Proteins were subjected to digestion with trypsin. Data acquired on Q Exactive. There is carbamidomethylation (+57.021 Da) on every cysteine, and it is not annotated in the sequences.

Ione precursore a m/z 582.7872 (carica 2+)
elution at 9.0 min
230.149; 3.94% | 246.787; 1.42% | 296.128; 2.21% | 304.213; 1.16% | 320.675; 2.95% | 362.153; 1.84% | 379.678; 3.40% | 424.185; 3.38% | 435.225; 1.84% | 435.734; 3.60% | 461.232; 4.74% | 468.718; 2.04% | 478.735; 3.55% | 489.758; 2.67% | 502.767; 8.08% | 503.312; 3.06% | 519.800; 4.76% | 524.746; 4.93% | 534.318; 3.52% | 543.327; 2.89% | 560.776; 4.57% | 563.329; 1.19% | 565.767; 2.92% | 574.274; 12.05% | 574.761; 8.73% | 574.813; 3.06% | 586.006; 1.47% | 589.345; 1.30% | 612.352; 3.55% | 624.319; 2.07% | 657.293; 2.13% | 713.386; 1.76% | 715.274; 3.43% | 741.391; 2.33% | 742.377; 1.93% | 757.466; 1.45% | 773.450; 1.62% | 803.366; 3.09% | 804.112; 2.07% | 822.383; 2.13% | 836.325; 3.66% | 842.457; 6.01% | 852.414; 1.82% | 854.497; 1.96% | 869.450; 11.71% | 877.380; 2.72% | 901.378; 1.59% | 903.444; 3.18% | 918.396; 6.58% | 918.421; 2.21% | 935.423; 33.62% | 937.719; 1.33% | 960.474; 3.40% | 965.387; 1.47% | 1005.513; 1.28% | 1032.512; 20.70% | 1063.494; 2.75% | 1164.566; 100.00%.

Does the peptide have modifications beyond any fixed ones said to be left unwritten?
No, none to report.

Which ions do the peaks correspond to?
296.13 (y2 +YN) | 424.19 (y3 +Q) | 935.42 (y7) | 230.15 (b2 +TK) | 612.35 (b5 +PRE) | 741.39 (b6 +E) | 869.45 (b7 +Q) | 435.23 (b7^2+) | 1032.51 (b8 +Y) | 918.40 (y7-NH3) | 852.41 (b7-NH3) | 574.27 (precursor-NH3^2+) | 1164.57 (precursor) | 803.37 (internal PREEQY)

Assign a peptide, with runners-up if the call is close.
TKPREEQYN 95%

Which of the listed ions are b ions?
b2, b5, b6, b7 and b8.

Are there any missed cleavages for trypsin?
The sequence shows 1: after R4.

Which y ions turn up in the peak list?
y2, y3 and y7.

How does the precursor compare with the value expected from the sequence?
The computed m/z is 582.7858; the error is therefore +2.4 ppm.